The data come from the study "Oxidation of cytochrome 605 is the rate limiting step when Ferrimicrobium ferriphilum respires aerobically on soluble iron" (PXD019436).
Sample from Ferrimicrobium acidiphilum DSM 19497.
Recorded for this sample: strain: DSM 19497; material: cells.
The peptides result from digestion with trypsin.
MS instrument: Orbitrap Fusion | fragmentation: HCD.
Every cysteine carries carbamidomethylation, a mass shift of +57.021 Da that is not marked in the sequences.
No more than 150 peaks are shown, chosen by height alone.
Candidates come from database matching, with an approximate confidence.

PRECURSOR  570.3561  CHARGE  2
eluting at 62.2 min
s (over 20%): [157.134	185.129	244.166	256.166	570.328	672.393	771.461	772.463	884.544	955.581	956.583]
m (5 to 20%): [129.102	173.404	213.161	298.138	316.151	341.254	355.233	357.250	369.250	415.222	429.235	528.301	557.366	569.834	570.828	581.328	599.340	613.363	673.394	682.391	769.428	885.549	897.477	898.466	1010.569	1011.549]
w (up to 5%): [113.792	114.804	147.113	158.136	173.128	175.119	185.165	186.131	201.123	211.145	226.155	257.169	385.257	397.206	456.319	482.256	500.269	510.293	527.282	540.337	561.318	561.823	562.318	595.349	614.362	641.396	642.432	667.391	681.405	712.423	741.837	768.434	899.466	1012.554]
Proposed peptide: ALAIVDTVLPK
Posterior probability: 0.99
Mods: none; Precursor error: +1.3 ppm; Intensity explained: 74%; Bonds covered: 9 of 10; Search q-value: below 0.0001; Source protein: HTH tetR-type domain-containing protein (FEAC_06710, A0A0D8FYN1); Observed mass: 1138.698 Da; Order not fixed by the main ion series: A1-L2
Peak identities: 147.113: y1 | 244.166: y2 | 357.250: y3 | 456.319: y4 | 557.366: y5 | 672.393: y6 | 771.461: y7 | 884.544: y8 | 955.581: y9 | 185.129: b2 | 256.166: b3 | 369.250: b4 | 129.102: y1-H2O | 226.155: y2-H2O | 540.337: y5-NH3 | 157.134: a2 | 341.254: a4 | 173.128: int. TV-CO | 185.165: int. IV-CO | 201.123: int. TV | 211.145: int. LP | 213.161: int. IV | 298.138: int. VDT-H2O | 316.151: int. VDT | 415.222: int. VDTV | 429.235: int. IVDT | 158.136: a2 isotope | 186.131: b2 isotope | 257.169: b3 isotope | 673.394: y6 isotope | 772.463: y7 isotope | 885.549: y8 isotope | 956.583: y9 isotope
Further peaks fit a co-eluting peptide: KLESPAQPLR, charge 2, m/z 569.83; its peaks: 175.119: y1 | 385.257: y3 | 681.405: y6 | 768.434: y7 | 897.477: y8 | 1010.569: y9